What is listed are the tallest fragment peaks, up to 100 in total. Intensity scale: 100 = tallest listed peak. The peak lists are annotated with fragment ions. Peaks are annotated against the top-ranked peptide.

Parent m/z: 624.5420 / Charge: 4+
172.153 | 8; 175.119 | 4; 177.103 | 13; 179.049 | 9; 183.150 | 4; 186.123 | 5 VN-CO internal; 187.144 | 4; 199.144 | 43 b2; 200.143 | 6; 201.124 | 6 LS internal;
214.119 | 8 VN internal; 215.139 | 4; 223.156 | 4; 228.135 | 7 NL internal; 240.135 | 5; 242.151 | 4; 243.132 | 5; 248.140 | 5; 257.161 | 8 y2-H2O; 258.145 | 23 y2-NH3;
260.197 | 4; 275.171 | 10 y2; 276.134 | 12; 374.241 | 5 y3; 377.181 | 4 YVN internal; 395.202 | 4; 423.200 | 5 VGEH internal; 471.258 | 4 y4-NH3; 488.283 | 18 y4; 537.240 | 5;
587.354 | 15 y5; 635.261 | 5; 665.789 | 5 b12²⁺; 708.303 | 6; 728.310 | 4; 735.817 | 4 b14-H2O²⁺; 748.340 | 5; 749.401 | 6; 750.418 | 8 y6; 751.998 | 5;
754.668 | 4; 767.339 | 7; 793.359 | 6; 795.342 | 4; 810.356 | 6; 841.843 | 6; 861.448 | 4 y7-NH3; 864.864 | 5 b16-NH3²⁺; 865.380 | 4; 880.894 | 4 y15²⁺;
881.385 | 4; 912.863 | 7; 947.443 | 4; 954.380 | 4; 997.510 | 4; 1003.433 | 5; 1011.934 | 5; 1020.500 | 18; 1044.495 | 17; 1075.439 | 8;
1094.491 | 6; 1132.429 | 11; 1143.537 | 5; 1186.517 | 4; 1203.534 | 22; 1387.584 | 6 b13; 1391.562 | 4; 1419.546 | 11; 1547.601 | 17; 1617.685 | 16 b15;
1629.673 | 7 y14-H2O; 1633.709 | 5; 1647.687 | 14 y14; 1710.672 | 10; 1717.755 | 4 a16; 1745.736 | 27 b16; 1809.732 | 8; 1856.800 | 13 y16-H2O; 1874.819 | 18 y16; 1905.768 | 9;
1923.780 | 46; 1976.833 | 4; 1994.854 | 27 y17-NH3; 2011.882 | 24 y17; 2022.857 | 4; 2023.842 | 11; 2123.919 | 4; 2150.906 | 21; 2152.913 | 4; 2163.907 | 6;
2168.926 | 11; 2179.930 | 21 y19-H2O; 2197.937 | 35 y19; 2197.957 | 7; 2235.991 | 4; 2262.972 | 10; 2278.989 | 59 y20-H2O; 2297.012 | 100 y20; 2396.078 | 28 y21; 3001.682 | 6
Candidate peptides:
1. VVVGEHNLSQNDGTEQYVNVQK with a calcium ion in place of two protons (+37.947 Da); the site is not settled (prob. 90%)
Precursor neutral mass: 2494.139 Da

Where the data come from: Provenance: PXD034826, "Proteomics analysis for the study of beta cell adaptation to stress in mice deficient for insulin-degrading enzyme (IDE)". Taxonomy: Mus musculus. Experimental condition: strain: NOD; material: pancreatic islets. Enzyme used for proteolysis: trypsin. Which instrument? timsTOF. Charge deconvolution was applied to those fragments whose charge was readable.